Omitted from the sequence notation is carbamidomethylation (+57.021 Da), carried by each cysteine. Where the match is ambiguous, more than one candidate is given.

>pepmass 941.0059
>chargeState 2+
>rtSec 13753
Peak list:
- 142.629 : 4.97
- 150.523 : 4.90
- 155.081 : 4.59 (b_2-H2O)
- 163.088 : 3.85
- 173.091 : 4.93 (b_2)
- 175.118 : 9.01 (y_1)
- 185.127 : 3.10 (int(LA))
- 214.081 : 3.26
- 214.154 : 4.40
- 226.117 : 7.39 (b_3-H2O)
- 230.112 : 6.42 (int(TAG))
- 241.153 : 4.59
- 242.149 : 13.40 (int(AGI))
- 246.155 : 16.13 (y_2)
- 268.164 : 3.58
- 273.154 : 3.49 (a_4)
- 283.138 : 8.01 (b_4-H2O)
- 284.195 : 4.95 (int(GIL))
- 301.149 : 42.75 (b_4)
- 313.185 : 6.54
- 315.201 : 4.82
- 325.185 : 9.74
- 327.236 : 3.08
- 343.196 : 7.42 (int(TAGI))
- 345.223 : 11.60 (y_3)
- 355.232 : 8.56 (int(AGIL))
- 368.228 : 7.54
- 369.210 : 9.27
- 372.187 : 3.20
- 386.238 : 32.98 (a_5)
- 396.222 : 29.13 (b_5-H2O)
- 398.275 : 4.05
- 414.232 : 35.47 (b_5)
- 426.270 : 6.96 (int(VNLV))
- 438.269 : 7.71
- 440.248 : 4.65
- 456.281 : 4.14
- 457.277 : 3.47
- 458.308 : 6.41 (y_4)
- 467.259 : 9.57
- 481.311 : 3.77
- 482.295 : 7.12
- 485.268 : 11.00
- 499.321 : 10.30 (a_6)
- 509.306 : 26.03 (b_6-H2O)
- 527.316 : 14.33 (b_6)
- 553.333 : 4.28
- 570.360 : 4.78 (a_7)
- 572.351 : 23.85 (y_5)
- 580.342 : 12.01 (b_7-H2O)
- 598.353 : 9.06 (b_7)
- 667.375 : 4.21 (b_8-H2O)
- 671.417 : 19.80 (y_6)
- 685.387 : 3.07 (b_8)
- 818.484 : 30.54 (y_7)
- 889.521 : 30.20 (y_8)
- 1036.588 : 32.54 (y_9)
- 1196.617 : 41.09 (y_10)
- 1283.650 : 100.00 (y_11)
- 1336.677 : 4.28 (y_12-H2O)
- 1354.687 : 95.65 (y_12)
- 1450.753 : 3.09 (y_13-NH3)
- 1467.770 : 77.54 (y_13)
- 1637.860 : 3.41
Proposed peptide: ATAGILASCFAFVNLVAR 99%
Modified residues: only the fixed ones
Chemical formula: C85H137N23O23S
Calculated mass: 1879.9978 Da
Share of listed intensity explained: 85%
Cleavages seen: 15 of 17
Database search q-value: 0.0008
Precursor neutral mass: 1879.997 Da

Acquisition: Conditions of this sample: organism: Synechococcus; treatment: cyanophage infection. Proteins were subjected to digestion with trypsin. Setup: Q Exactive, HCD.